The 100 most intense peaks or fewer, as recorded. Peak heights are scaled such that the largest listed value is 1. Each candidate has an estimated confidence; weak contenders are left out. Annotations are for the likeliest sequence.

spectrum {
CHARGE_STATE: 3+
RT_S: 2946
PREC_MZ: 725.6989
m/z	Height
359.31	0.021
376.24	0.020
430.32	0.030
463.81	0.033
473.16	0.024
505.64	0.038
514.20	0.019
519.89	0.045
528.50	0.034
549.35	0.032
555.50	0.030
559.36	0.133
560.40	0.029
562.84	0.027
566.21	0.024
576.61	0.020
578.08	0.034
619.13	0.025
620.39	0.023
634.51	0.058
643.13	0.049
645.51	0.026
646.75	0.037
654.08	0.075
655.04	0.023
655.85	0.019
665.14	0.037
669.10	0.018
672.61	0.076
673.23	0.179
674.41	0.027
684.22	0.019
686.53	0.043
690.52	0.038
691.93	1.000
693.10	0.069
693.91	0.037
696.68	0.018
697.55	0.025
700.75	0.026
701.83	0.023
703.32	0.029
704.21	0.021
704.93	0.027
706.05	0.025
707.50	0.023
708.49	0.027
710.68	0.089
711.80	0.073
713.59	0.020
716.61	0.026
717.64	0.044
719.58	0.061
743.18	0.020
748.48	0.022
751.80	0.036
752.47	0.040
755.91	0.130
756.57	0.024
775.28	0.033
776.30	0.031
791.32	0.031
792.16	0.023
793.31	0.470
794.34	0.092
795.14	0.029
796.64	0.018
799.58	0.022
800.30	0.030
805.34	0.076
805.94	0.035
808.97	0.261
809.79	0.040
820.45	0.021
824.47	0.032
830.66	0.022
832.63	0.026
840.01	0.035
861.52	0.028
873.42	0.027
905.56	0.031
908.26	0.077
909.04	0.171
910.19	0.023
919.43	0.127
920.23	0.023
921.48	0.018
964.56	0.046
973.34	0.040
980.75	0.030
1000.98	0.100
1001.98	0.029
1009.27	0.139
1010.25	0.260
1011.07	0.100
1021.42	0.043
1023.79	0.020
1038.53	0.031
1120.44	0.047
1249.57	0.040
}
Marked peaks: 566.21 = y3, 665.14 = y4, 793.31 = y5, 1021.42 = y7, 1120.44 = y8, 751.80 = y11 2+, 808.97 = y12 2+, 909.04 = y14 2+, 559.36 = b3, 673.23 = b4, 691.93 = b10 2+, 755.91 = b11 2+, 805.34 = b12 2+, 919.43 = b13 2+, 1000.98 = b14 2+, 775.28 = y5-H2O, 560.40 = b3 isotope, 674.41 = b4 isotope, 794.34 = y5 isotope
Candidate peptides:
- (tmt)-EAENPREVLDQVC(nem)YR, probability 0.99
Formula: C90[13C]4H148N25[15N]O31S
Monoisotopic mass: 2174.0629 Da
Mass error: +5.5 ppm
Matched intensity: 50%
Backbone bonds with an ion: 10 of 14
Protein's organism: Mus musculus
Measured neutral mass: 2174.075 Da

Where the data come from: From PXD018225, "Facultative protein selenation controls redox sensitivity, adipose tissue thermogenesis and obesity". The specimen is from Mus musculus. The proteins had been digested by trypsin. Instrument = LTQ Orbitrap Velos; fragmentation = CID. MS2 resolution: low (0.5 m/z tolerance).